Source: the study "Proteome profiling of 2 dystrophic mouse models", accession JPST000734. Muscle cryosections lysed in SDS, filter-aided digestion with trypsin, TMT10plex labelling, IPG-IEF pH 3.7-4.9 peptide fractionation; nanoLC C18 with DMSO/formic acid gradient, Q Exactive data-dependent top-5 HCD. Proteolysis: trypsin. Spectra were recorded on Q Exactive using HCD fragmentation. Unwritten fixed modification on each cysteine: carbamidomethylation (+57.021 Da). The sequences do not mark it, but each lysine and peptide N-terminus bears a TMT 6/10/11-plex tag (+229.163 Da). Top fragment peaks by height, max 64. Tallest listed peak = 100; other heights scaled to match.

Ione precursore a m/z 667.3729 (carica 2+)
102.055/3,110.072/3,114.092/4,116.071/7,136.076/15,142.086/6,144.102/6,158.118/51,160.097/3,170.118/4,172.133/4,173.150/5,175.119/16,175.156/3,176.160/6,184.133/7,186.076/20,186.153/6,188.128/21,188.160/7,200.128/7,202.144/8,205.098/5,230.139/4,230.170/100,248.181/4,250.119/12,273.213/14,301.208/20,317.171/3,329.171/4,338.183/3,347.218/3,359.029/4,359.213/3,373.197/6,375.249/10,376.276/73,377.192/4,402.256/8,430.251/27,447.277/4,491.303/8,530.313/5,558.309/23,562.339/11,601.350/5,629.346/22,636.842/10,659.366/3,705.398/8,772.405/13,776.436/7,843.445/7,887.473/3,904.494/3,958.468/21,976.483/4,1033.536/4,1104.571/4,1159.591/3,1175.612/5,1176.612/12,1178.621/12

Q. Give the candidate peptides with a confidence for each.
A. AEQAE[Methyl]ADK
Confidence: fairly high, 90%
Competing matches: none

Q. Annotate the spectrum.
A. 102.055 = immonium E, 230.170 = intact tag, 273.213 = a1, 301.208 = b1, 376.276 = y1, 402.256 = a2, 430.251 = b2, 491.303 = y2, 530.313 = a3, 558.309 = b3, 562.339 = y3, 601.350 = a4, 629.346 = b4, 705.398 = y4, 772.405 = b5, 776.436 = y5, 843.445 = b6, 887.473 = y6-17, 904.494 = y6, 958.468 = b7, 1033.536 = y7